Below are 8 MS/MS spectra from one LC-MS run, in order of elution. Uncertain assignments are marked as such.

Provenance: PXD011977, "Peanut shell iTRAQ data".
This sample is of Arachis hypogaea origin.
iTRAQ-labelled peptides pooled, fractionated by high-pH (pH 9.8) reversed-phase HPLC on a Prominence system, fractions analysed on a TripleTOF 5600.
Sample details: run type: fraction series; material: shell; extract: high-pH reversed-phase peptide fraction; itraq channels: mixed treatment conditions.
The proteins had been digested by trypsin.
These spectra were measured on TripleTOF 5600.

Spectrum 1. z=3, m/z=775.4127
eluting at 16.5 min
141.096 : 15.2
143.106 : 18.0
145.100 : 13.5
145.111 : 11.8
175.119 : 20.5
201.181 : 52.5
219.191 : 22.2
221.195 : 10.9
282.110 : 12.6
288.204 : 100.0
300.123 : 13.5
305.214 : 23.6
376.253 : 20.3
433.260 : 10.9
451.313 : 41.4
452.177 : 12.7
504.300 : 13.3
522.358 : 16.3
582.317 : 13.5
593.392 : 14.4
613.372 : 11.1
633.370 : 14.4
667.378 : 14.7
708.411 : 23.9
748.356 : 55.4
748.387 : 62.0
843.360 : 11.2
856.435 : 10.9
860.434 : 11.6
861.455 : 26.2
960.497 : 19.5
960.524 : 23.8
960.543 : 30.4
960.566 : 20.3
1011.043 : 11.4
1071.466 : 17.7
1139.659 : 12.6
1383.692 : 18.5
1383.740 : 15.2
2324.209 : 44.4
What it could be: {"[+304.2054]-K[+304.2054]GSEEEDITNPIN[+0.9840]LR": "moderate"}
What each peak is: y1 = 175.119; y2 = 288.204; tag ion = 305.214; y5 = 613.372; b5 = 1139.659; b7 = 1383.740

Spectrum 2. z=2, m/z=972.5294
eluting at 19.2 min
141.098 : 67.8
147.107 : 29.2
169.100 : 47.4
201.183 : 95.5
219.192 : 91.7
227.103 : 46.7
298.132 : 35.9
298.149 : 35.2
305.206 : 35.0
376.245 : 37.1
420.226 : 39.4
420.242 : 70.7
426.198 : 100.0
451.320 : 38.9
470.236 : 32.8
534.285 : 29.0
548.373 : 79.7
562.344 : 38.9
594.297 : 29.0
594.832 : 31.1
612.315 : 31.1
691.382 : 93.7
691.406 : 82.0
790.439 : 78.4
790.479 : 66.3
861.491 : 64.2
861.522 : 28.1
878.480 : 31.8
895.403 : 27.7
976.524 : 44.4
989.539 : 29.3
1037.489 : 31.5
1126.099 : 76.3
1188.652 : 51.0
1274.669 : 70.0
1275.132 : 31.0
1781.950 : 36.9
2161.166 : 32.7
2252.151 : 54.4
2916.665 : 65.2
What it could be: {"[+304.2054]-N[+0.9840]NLESISSDDLK[+304.2054]": "low"}
What each peak is: b1 = 420.242; y1 = 451.320; b2 = 534.285; b6 = 976.524

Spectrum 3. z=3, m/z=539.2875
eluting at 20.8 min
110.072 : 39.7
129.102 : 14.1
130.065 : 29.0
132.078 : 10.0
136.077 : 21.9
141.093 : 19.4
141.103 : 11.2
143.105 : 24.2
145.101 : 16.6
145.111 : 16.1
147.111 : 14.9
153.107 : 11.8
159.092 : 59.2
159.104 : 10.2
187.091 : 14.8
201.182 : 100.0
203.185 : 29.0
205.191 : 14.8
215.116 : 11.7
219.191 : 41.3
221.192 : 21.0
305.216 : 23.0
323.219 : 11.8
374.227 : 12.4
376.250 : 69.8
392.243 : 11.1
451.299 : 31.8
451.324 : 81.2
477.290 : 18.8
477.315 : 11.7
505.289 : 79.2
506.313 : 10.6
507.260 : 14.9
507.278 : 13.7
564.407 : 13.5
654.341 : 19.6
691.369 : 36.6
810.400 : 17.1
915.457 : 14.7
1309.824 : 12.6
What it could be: {"[+304.2054]-AEWLDDEK[+304.2054] with an M+2 precursor": "very high"}
Monoisotopic mass: 1612.8558 Da | Protein's organism: Arachis hypogaea
What each peak is: Imm-W = 159.092; b1 = 376.250; y1 = 451.324; a2 = 477.290; b2 = 505.289; b3 = 691.369; y4 = 810.400

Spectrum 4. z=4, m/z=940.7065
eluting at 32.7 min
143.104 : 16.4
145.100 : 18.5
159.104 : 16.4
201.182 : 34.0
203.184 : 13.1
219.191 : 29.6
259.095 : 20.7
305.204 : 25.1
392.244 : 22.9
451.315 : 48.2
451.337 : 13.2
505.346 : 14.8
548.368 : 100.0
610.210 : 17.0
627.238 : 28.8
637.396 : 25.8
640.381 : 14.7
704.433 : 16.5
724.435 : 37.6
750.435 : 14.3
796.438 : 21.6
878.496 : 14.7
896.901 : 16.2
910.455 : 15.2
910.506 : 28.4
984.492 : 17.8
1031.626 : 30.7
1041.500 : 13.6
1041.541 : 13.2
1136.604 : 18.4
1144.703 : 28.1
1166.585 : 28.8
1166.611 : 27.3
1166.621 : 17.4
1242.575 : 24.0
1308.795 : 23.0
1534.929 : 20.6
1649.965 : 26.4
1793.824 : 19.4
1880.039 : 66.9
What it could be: {"[+304.2054]-SLYQNMNSPSQLNWPQN[+0.9840]GNDPC[+57.0215]GQSWK[+304.2054]": "low", "[+304.2054]-SLYQNMNSPSQLNWPQNGNDPC[+57.0215]GQSWK[+304.2054] with an M+1 precursor": "very low", "[+304.2054]-SLYQNMNSPSQLNWPQNGN[+0.9840]DPC[+57.0215]GQSWK[+304.2054]": "very low"}
Deamidation and a 13C precursor both add about 1 Da.
What each peak is under the best match: b1 = 392.244; y1 = 451.315; int PQN[+0.9840]GND = 627.238; y2 = 637.396; y3 = 724.435; b4 = 796.438; y13^2 = 896.901; b5 = 910.506; b6 = 1041.541; y7 = 1166.585

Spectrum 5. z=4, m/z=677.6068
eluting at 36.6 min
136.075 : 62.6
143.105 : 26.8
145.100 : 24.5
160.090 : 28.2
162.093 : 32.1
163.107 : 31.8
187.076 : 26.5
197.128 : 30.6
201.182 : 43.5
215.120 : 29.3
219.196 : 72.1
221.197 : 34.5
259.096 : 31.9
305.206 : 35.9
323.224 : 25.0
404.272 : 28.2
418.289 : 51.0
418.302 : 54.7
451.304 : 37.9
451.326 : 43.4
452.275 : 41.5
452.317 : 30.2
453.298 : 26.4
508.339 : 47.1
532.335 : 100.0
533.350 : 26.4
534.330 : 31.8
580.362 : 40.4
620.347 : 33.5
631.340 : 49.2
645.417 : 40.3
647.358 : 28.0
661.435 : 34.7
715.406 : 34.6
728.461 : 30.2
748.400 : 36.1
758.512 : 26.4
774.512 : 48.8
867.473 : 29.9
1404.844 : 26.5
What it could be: {"[+304.2054]-FVSPGSEGEGSPVSILEVHYVGR with an M+1 precursor": "low", "[+304.2054]-VIEEIGVGC[+57.0215]GNFTNSVFEK[+304.2054]": "very low"}
More than one sequence is compatible with the scan.
What each peak is under the best match: Imm-Y = 136.075; b1 = 452.275; y5 = 631.340; y14-NH3^2 = 748.400

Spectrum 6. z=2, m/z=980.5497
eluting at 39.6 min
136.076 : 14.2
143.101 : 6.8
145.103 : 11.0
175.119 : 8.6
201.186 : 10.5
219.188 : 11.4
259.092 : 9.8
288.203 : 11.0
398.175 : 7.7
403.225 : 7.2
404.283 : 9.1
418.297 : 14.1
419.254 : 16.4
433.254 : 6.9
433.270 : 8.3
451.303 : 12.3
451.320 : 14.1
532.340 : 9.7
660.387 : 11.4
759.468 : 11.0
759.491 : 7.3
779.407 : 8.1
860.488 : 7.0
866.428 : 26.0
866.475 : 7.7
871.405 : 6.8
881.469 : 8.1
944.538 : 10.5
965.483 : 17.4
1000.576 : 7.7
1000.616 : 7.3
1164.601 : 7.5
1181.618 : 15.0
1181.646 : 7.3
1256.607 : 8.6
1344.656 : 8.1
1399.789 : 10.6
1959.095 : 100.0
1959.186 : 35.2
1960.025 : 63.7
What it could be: {"[+304.2054]-QFLGMNDLWVK[+304.2054] with an M+1 precursor": "very low", "[+304.2054]-LAREREGILNASGGGR": "very low"}
What each peak is under the best match: b1 = 433.270; y1 = 451.320; b5 = 881.469; p = 1959.095

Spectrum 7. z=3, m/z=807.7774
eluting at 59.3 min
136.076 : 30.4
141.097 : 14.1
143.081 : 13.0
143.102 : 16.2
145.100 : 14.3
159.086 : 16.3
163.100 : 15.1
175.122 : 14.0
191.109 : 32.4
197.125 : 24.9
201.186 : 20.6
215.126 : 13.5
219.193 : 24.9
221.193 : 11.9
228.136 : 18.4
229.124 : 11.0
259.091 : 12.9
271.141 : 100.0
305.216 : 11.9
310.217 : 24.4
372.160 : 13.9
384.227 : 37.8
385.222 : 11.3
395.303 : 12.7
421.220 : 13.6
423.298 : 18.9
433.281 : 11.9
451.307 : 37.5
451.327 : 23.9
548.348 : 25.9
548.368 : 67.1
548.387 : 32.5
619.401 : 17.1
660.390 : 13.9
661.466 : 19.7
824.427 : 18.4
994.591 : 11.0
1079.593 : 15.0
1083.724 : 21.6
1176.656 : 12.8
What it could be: {"[+304.2054]-QLYDLGYSPTDIITTIFR with an M+1 precursor": "low", "[+304.2054]-NQAEYEALLAGLTLAREVR": "very low"}
More than one sequence is compatible with the scan.
What each peak is under the best match: Imm-Y = 136.076; y1 = 175.122; y9 = 1079.593; y10 = 1176.656

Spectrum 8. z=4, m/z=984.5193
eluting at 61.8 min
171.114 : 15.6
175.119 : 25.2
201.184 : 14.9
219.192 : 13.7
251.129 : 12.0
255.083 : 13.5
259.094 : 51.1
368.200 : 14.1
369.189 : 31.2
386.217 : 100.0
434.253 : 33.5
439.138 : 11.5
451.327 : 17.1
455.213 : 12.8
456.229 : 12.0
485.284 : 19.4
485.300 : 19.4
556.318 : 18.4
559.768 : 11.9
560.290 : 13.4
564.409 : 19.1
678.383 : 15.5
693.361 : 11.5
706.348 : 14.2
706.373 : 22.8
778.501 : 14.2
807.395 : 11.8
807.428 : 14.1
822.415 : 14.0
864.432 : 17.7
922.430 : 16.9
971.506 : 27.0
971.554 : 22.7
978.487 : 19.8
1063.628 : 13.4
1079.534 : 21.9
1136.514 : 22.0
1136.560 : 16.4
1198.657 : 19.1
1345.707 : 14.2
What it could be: {"[+304.2054]-ESGQTGGGTGPLNNLAGLELLSSMFGGLGTGSLAVPNR with an M+1 precursor": "moderate", "[+304.2054]-ESGQTGGGTGPLN[+0.9840]NLAGLELLSSMFGGLGTGSLAVPNR": "very low", "[+304.2054]-ESGQTGGGTGPLNN[+0.9840]LAGLELLSSMFGGLGTGSLAVPNR": "very low"}
Deamidation and a 13C precursor both add about 1 Da.
What each peak is under the best match: int GL = 171.114; y1 = 175.119; y3-NH3 = 369.189; y3 = 386.217; b1 = 434.253; y4 = 485.284; y5 = 556.318; b3-H2O = 560.290; b4 = 706.373; b5 = 807.428; b6 = 864.432; b8 = 978.487; b9 = 1079.534; b10 = 1136.560; y13 = 1198.657; y14 = 1345.707